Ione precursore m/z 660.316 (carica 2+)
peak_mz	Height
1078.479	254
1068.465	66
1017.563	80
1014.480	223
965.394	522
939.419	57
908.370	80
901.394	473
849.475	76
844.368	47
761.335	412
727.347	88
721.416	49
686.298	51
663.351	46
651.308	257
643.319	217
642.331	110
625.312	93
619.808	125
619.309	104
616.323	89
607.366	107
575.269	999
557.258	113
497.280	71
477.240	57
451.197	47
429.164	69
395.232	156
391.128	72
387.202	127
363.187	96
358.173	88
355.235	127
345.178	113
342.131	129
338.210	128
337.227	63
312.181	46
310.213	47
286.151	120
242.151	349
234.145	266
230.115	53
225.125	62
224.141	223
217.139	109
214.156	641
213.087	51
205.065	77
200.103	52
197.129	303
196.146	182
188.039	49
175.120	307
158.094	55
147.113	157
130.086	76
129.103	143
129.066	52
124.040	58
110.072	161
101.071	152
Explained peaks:
101.071	a1
129.103	y1-18
130.086	y1-17
147.113	y1
205.065	internal GM[+15.9949]
213.087	internal PD
214.156	a2
224.141	b2-18
225.125	b2-17
234.145	y2
242.151	b2
337.227	b3-18
338.210	b3-17
342.131	internal EPD
345.178	y3-18
355.235	b3
363.187	y3
391.128	internal GM[+15.9949]GE
395.232	b4-17
429.164	internal PDES
557.258	y5-18
575.269	y5
651.308	precursor-18(2+)
686.298	y6-18
727.347	b7-18
761.335	y7
844.368	y8-64
901.394	y9-64
908.370	y8
939.419	b9-18
965.394	y9
1014.480	y10-64
1068.465	b10-18
1078.479	y10
Leading candidate: QLIGM[+15.9949]GEPDESK
Estimated probability: 0.99
Molecular formula: C54H90N14O22S
Intensity explained: 69%
Bonds covered: 8 of 11
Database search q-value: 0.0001
Organism: Saccharomyces cerevisiae
Observed mass: 1318.617 Da

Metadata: In terms of species, the sample is from Saccharomyces cerevisiae. Sample details: material: mitochondria; genotype: fmp40 deletion; method: Orbitrap Exploris 480, DDA positive mode. Enzyme: trypsin. The experiment used HCD for fragmentation.